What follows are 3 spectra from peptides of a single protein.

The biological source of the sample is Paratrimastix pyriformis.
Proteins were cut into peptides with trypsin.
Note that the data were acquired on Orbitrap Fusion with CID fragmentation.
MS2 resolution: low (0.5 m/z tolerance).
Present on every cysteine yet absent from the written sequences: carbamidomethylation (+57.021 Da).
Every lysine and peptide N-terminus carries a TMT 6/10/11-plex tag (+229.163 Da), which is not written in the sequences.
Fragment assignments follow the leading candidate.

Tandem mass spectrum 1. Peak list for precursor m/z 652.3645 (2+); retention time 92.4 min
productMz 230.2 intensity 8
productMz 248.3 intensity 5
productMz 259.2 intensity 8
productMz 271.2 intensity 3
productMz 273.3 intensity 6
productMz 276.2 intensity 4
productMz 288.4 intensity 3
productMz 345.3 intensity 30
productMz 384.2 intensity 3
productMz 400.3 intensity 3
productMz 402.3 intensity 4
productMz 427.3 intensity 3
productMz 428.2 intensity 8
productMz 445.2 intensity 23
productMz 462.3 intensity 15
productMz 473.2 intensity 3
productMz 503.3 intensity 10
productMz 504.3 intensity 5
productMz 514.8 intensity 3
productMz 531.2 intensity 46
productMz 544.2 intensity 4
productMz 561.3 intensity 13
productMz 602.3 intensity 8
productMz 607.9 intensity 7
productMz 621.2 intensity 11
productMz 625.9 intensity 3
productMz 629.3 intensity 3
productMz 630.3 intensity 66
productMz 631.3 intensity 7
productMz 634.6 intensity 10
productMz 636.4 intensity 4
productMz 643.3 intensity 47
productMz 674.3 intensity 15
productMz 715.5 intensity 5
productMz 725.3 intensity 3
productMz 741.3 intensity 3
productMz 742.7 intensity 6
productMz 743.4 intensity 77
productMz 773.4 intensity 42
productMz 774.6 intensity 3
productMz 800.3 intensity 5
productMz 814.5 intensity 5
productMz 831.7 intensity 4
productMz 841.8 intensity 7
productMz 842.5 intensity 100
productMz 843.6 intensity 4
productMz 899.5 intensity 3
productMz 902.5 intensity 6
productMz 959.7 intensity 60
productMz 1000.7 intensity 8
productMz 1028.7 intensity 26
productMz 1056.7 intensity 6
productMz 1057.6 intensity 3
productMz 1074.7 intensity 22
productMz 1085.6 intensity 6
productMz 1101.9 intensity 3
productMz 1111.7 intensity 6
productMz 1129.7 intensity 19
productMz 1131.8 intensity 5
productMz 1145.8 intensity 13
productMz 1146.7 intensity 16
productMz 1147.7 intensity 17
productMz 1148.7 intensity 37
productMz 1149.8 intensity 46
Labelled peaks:
y2 +TR 276.2
y3 +W 462.3
y4 +V 561.3
y5 +I 674.3
y6 +V 773.4
y7 +E 902.5
y8 +G 959.7
b1 +D 345.3
b2 +G 402.3
b3 +E 531.2
b4 +V 630.3
b5 +I 743.4
b6 +V 842.5
b7 +W 1028.7
b8 +T 1129.7
y2-NH3 259.2
y3-NH3 445.2
y4-NH3 544.2
b2-H2O 384.2
b8-H2O 1111.7
a3 503.3
a4 602.3
a5 715.5
a6 814.5
a7 1000.7
precursor-H2O²⁺ 643.3
b4 13C 631.3
y6 13C 774.6
b6 13C 843.6
Rank 1: DGEVIVWTR
Assignment confidence: almost certain
Could also be: none

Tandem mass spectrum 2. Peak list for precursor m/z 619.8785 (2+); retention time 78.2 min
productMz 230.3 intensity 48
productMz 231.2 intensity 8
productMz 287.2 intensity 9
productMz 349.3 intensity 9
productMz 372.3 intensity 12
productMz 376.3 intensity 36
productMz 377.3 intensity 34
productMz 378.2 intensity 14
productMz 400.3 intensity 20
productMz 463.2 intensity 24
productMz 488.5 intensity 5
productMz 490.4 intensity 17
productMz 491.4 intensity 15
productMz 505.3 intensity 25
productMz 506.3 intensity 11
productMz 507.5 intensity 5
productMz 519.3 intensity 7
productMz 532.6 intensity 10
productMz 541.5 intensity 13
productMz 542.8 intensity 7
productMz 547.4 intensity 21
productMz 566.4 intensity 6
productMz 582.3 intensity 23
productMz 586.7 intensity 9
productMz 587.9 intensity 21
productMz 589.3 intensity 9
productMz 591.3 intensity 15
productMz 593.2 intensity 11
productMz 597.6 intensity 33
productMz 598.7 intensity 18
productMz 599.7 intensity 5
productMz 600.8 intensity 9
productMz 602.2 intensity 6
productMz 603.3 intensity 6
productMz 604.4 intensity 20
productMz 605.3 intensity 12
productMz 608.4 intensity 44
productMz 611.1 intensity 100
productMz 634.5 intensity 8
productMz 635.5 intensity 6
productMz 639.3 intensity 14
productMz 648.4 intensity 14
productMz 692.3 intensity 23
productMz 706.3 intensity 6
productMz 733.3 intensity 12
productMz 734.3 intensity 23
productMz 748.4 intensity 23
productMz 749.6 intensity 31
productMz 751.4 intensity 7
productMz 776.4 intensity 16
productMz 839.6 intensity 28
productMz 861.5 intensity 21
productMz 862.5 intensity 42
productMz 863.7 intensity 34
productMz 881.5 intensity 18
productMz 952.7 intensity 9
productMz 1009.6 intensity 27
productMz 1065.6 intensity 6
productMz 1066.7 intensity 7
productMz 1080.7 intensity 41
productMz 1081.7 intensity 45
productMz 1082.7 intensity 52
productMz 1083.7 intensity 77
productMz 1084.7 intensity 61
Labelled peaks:
y1 +K 376.3
y2 +S 463.2
y3 +Q 591.3
y4 +T 692.3
y5 +F 839.6
y6 +L 952.7
b1 +G 287.2
b2 +L 400.3
b3 +F 547.4
b4 +T 648.4
b5 +Q 776.4
a2 372.3
a3 519.3
precursor-H2O²⁺ 611.1
Rank 1: GLFTQSK
Assignment confidence: almost certain
Could also be: none

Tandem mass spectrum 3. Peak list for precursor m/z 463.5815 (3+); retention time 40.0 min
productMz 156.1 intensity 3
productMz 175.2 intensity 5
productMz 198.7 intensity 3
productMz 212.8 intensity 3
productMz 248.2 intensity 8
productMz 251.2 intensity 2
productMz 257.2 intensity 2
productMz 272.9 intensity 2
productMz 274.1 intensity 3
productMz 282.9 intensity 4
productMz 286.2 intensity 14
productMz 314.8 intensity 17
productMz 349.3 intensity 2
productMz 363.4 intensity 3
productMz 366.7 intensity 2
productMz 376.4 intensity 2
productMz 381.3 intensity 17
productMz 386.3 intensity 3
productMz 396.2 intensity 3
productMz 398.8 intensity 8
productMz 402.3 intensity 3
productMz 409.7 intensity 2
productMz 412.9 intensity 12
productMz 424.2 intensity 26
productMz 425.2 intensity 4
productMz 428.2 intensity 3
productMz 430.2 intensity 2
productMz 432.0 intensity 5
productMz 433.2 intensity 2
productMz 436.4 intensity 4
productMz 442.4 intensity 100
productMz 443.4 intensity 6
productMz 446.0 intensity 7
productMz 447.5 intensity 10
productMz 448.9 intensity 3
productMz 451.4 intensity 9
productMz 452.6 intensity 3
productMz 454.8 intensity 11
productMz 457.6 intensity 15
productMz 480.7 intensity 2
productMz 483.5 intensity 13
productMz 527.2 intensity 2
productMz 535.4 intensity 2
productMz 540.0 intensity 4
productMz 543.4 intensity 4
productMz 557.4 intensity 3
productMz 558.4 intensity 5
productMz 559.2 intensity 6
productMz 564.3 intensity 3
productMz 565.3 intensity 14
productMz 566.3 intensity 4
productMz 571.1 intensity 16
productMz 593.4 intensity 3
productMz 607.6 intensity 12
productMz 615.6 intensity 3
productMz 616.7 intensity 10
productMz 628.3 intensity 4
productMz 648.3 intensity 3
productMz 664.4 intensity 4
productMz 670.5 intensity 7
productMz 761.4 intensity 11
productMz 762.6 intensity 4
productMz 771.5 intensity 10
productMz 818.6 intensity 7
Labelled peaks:
y1 +R 175.2
y3 +QV 402.3
y4 +Y 565.3
y5 +V 664.4
y6 +P 761.4
y6²⁺ 381.3
y7²⁺ +G 409.7
y8²⁺ +M(+15.99) 483.5
b2 +GH 424.2
b3 +M(+15.99) 571.1
b3²⁺ 286.2
b4 +G 628.3
b4²⁺ 314.8
b6²⁺ +PV 412.9
b9²⁺ +YQV 607.6
precursor-H2O³⁺ 457.6
b2 13C 425.2
y4 13C 566.3
y6 13C 762.6
Rank 1: GHM(+15.99)GPVYQVR
Assignment confidence: almost certain
Could also be: none

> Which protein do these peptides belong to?
Notchless protein (PAPYR_284, A0ABQ8UX47).

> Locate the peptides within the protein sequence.
DGEVIVWTR (185-193), GHMGPVYQVR (407-416), GLFTQSK (817-823).

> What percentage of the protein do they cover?
covered=26; length=1087 residues; coverage=2%